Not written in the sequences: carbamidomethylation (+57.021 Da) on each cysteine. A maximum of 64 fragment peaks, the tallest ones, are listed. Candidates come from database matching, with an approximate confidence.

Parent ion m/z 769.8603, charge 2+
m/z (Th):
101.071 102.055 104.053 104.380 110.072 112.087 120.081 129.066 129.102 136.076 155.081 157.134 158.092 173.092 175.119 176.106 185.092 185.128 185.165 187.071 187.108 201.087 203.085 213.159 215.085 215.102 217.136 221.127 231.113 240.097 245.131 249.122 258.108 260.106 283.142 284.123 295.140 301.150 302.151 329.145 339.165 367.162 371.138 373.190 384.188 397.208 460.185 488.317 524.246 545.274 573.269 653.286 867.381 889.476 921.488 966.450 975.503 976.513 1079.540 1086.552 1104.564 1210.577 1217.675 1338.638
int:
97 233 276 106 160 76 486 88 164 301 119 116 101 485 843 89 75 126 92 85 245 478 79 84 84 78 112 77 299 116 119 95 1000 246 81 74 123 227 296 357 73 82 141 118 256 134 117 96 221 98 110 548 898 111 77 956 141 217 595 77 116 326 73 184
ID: AEGAMLVVDESFDR
Match confidence: almost certain
Molecular formula: C65H103N17O24S
Precursor mass error: -1.4 ppm
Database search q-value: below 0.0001
Protein's organism: Bordetella bronchiseptica
Precursor neutral mass: 1537.706 Da
Residues the ladder does not order: A1-E2, V8-D9, S11-D13
Marked peaks: 101.071 = int(GA-CO) | 102.055 = immonium E | 104.053 = immonium M | 112.087 = immonium R-NH3 | 120.081 = immonium F | 129.066 = int(GA) | 158.092 = y1-NH3 | 173.092 = a2 | 175.119 = y1 | 185.165 = int(LV-CO) | 187.071 = int(EG) | 187.108 = int(VD-CO) | 201.087 = b2 | 203.085 = int(AM) | 213.159 = int(LV) | 215.102 = int(VD) | 217.136 = int(ML-CO) | 240.097 = b3-H2O | 245.131 = int(ML) | 258.108 = b3 | 260.106 = int(GAM) | 301.150 = a4 | 329.145 = b4 | 373.190 = int(GAML) | 460.185 = b5 | 524.246 = y4 | 545.274 = a6 | 573.269 = b6 | 653.286 = y5 | 867.381 = y7 | 966.450 = y8 | 1079.540 = y9 | 1210.577 = y10 | 1338.638 = y12

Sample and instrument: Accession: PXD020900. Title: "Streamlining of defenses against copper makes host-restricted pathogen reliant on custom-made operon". Sample organism: Bordetella bronchiseptica. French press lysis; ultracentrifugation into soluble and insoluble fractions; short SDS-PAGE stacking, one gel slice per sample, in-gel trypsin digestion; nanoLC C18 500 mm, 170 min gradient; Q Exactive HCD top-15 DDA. Conditions of this sample: material: cells; medium: Stainer-Scholte medium. Proteins were digested with trypsin. Instrument = Q Exactive.